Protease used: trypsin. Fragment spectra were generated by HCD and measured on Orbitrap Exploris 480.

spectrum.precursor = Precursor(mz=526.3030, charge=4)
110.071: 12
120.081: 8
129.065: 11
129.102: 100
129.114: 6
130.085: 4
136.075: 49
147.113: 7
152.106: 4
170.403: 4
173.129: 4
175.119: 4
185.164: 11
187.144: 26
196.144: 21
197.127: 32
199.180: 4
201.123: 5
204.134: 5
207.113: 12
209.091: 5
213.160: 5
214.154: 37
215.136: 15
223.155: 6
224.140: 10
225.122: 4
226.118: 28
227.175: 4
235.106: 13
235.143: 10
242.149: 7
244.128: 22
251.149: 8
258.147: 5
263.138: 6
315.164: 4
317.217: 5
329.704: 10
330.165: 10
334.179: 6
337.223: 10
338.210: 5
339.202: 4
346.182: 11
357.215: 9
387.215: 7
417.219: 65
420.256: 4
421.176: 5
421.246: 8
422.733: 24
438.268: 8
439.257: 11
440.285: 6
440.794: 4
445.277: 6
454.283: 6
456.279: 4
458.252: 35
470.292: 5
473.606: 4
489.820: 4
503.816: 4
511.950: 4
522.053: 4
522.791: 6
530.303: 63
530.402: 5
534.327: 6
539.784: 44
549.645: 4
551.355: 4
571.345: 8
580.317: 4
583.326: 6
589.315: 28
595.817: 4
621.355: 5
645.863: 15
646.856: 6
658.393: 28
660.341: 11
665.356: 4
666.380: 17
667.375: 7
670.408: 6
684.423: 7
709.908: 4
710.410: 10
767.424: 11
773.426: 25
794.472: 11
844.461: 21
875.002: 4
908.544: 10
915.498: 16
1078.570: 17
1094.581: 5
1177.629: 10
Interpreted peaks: 175.119 = y1 +R, 346.182 = y3 +NG, 417.219 = y4 +A, 530.303 = y5 +L, 658.393 = y6 +K, 329.704 = y6++, 773.426 = y7 +D, 387.215 = y7++, 844.461 = y8 +A, 422.733 = y8++, 915.498 = y9 +A, 458.252 = y9++, 1078.570 = y10 +Y, 539.784 = y10++, 1177.629 = y11 +V, 589.315 = y11++, 645.863 = y12++ +I, 709.908 = y13++ +K, 473.606 = y13+++, 767.424 = y14++ +D, 511.950 = y14+++, 549.645 = y15+++ +L, 583.326 = y16+++ +T, 242.149 = b2 +QI, 456.279 = b4 +LT, 580.317 = y11-H2O++, 224.140 = b2-H2O, 225.122 = b2-NH3, 337.223 = b3-H2O, 338.210 = b3-NH3, 438.268 = b4-H2O, 439.257 = b4-NH3, 551.355 = b5-H2O, 666.380 = b6-H2O, 794.472 = b7-H2O, 908.544 = b8-NH3, 454.283 = b8-H2O++, 503.816 = b9-H2O++, 621.355 = b11-NH3++, 214.154 = a2, 522.053 = p-NH3++++, 185.164 = internal IV-CO, 187.144 = internal LT-CO, 197.127 = internal LT-H2O, 199.180 = internal IL-CO, 207.113 = internal YA-CO, 213.160 = internal IV, 215.136 = internal LT, 227.175 = internal IL, 235.106 = internal YA, 235.143 = internal VY-CO, 244.128 = internal DK, 263.138 = internal VY, 315.164 = internal ADK, 330.165 = internal TLD, 357.215 = internal LDK, 129.114 = imm(R), 136.075 = imm(Y)
Best candidate: QILTLDKIVYAADKLANGR [99%]
PTMs: none
Elemental formula: C94H160N26O28
Theoretical neutral mass: 2101.1895 Da
Precursor error: -3.2 ppm
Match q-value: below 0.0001
Order not fixed by the main ion series: Q1-I2, N17-G18